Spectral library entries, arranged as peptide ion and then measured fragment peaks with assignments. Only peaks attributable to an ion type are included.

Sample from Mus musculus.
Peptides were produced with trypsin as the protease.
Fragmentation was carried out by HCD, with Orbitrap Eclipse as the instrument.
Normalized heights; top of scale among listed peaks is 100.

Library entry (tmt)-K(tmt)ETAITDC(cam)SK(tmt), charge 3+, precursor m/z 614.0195
[
{230.170, 100} [whole tag]
{358.739, 7} [b2^2+]
{376.276, 38} [y1]
{409.263, 11} [b3^2+]
{444.781, 8} [b4^2+]
{463.308, 6} [y2]
{501.323, 3} [b5^2+]
{551.848, 2} [b6^2+]
{587.427, 2} [b1]
{609.360, 4} [b7^2+]
{623.338, 10} [y3]
{716.469, 2} [b2]
{738.365, 5} [y4]
{789.521, 2} [a3]
{817.519, 3} [b3]
{839.413, 7} [y5]
{860.561, 2} [a4]
{888.554, 5} [b4]
{952.495, 2} [y6]
{1023.535, 2} [y7]
{1217.714, 2} [b7]
]
Estimated confidence: 0.99